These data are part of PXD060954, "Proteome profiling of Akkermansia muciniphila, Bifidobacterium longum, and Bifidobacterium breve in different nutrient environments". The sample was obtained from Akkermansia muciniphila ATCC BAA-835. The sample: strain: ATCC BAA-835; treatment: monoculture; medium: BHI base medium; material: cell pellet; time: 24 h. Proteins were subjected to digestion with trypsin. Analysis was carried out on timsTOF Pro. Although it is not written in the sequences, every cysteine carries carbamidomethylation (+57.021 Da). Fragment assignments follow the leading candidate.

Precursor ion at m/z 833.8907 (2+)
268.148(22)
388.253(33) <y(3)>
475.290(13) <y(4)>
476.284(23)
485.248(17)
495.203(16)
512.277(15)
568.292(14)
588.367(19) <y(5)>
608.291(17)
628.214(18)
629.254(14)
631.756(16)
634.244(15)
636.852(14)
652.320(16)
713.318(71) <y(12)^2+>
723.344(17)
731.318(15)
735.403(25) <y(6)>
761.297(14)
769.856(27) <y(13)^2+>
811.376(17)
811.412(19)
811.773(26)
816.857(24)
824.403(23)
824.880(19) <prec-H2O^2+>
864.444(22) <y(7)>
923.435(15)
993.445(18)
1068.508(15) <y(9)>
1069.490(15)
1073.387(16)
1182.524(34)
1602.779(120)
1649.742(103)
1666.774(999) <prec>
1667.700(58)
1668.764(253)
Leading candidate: AGLNQDM(+15.99)GEM(+15.99)LSLQK 90%
Precursor mass error: -2.0 ppm
Explained intensity: 55%
Bonds covered: 8 of 14
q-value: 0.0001
From protein: 4-hydroxy-tetrahydrodipicolinate synthase (dapA, B2UMF2)
Position in protein: 221-235
Neutral mass: 1665.767 Da
Order not shown by the fragments: A1-G2, N4-D6, M7-G8, L13-K15